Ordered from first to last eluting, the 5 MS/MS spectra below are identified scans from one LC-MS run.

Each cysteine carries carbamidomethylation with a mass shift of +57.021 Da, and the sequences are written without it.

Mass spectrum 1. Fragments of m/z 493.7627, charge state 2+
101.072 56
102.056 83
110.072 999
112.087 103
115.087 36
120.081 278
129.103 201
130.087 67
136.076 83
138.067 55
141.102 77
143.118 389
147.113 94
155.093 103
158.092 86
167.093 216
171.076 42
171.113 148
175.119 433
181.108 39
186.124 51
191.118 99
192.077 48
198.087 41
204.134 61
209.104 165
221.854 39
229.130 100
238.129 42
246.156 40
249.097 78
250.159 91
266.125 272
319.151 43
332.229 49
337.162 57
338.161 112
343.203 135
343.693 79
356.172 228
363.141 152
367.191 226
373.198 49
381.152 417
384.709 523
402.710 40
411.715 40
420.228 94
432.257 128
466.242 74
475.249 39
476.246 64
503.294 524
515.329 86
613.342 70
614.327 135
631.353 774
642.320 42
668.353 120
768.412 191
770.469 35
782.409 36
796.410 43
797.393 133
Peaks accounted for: 175.119 = y1 +R, 246.156 = y2 +A, 432.257 = y4 +SV, 503.294 = y5 +A, 631.353 = y6 +Q, 768.412 = y7 +H, 384.709 = y7^2, 420.228 = y8^2 +A, 356.172 = b3 +FAH, 158.092 = y1-NH3, 229.130 = y2-NH3, 613.342 = y6-H2O, 614.327 = y6-NH3, 411.715 = y8-NH3^2, 338.161 = b3-H2O, 191.118 = a2, 143.118 = VA-CO internal, 171.113 = VA internal, 181.108 = AH-CO internal, 209.104 = AH internal, 238.129 = HQ-CO internal, 266.125 = HQ internal, 337.162 = AHQ internal, 101.072 = Q immonium, 110.072 = H immonium, 112.087 = R-NH3 immonium, 120.081 = F immonium
Candidate peptides:
1) FAHQASVAR: confident
Elemental formula: C43H67N15O12; Theoretical neutral mass: 985.5094 Da; Precursor neutral mass: 985.511 Da

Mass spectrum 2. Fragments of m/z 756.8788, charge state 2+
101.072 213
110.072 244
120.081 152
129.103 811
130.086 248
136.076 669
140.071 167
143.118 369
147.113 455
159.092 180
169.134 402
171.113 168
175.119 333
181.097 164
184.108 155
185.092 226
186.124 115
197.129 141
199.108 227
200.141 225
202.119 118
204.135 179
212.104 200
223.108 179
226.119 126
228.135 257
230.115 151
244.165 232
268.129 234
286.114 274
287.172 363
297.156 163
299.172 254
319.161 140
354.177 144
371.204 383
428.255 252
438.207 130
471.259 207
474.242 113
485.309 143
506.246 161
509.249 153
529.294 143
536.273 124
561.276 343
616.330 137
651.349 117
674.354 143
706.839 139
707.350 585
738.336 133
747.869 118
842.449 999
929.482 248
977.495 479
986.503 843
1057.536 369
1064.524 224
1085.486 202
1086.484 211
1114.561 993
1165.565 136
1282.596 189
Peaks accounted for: 175.119 = y1 +R, 474.242 = y5, 561.276 = y6 +S, 674.354 = y7 +L, 842.449 = y9 +PA, 929.482 = y10 +S, 986.503 = y11 +G, 1057.536 = y12 +A, 1114.561 = y13 +G, 286.114 = b5, 438.207 = b7-H2O, 509.249 = b8-H2O, 747.869 = p-H2O^2, 228.135 = GGL internal, 299.172 = GLGA internal, 101.072 = Q immonium
Candidate peptides:
1) GGGGGLGAGSPALSGGQGR: confident
Elemental formula: C60H101N23O23; Theoretical neutral mass: 1511.7441 Da; Precursor neutral mass: 1511.743 Da

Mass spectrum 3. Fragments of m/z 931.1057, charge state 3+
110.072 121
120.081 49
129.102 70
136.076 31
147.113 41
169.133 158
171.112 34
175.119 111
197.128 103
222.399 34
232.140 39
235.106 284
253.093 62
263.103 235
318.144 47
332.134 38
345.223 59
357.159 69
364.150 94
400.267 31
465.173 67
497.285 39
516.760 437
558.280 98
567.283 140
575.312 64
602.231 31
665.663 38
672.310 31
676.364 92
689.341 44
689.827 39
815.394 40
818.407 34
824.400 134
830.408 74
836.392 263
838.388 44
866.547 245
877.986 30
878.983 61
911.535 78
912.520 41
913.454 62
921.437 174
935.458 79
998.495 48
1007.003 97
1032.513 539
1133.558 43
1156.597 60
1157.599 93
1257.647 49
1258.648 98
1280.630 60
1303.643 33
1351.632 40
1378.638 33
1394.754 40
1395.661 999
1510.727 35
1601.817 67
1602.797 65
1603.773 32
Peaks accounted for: 175.119 = y1 +R, 232.140 = y2 +G, 345.223 = y3 +L, 575.312 = y5 +TE, 676.364 = y6 +T, 836.392 = y7 +C, 935.458 = y8 +V, 1032.513 = y9 +P, 516.760 = y9^2, 1133.558 = y10 +T, 567.283 = y10^2, 1280.630 = y11 +F, 1395.661 = y12 +D, 169.133 = PV-CO internal, 171.112 = GI internal, 197.128 = PV internal, 235.106 = FS internal, 263.103 = DF internal, 357.159 = PVC internal, 364.150 = DFT internal, 110.072 = H immonium, 120.081 = F immonium
Candidate peptides:
1) (+43.01)-GDSWGILFSHPRDFTPVCTTELGR: probable
Elemental formula: C123H183N35O38S; Theoretical neutral mass: 2790.3184 Da; Precursor neutral mass: 2790.295 Da

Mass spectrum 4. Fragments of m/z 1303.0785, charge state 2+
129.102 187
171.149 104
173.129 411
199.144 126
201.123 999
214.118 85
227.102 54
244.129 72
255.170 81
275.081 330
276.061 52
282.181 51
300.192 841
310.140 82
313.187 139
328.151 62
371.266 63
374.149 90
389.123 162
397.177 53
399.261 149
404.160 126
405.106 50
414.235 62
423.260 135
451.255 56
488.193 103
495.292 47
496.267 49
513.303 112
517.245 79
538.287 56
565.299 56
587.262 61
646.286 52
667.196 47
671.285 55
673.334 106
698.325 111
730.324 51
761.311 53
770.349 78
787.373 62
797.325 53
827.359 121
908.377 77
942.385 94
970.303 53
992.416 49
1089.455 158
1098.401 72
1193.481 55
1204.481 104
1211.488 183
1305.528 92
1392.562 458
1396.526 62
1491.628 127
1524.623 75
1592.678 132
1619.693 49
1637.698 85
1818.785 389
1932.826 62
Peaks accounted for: 423.260 = y3 +KLY, 538.287 = y4 +D, 827.359 = y6 +EC, 942.385 = y7 +D, 1089.455 = y8 +F, 1204.481 = y9 +D, 1305.528 = y10 +T, 1392.562 = y11 +S, 1491.628 = y12 +V, 1592.678 = y13 +T, 1818.785 = y15 +PE, 1932.826 = y16 +N, 201.123 = b2 +TV, 300.192 = b3 +V, 399.261 = b4 +V, 513.303 = b5 +N, 673.334 = b6 +C, 787.373 = b7 +N, 282.181 = b3-H2O, 495.292 = b5-H2O, 770.349 = b7-NH3, 173.129 = a2, 371.266 = a4, 171.149 = VV-CO internal, 199.144 = VV internal, 214.118 = VN internal, 227.102 = PE internal, 244.129 = DK internal, 275.081 = NC internal, 310.140 = PET-H2O internal, 313.187 = VVN internal, 328.151 = PET internal, 374.149 = VNC internal, 389.123 = NCN internal, 404.160 = CDK internal, 405.106 = DEC internal, 488.193 = VNCN internal, 517.245 = CDKL internal
Candidate peptides:
1) TVVVNCNPETVSTDFDECDKLY: confident
Elemental formula: C110H169N27O42S2; Theoretical neutral mass: 2604.1360 Da; Precursor neutral mass: 2604.142 Da

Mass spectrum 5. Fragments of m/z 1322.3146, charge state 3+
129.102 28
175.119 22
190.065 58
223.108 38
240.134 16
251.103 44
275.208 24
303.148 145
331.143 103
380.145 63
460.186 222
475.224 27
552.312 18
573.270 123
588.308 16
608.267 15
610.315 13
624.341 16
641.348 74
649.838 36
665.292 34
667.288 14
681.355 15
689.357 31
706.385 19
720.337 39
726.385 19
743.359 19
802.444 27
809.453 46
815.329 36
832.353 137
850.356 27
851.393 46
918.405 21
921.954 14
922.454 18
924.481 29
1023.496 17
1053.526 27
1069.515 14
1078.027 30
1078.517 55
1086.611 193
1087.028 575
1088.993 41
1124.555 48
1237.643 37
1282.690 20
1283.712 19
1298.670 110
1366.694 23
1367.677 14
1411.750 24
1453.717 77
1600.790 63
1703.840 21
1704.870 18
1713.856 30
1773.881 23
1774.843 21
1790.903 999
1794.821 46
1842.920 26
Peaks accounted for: 175.119 = y1 +R, 475.224 = y4 +GNE, 588.308 = y5 +I, 689.357 = y6 +T, 802.444 = y7 +I, 1086.611 = y10 +GQV, 1298.670 = y12 +PD, 649.838 = y12^2, 1411.750 = y13 +L, 706.385 = y13^2, 1703.840 = y15 +YE, 1790.903 = y16 +S, 1087.028 = y19^2 +PER, 1773.881 = y16-NH3, 1078.027 = y19-H2O^2, 1078.517 = y19-NH3^2, 1600.790 = b15-H2O, 1774.843 = b17-H2O, 223.108 = SY-CO internal, 251.103 = SY internal, 380.145 = SYE internal, 610.315 = PDGQVI internal
Candidate peptides:
1) VALDFEQEMVRAAASSSPERSYELPDGQVITIGNER: probable
Elemental formula: C169H270N48O60S; Theoretical neutral mass: 3963.9273 Da; Precursor neutral mass: 3963.922 Da

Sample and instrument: Taxonomy: Homo sapiens. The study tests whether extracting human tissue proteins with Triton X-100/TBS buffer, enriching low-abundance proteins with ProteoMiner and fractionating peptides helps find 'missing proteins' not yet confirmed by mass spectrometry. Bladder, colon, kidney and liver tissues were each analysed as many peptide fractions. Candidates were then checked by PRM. Fragment ions were generated by HCD.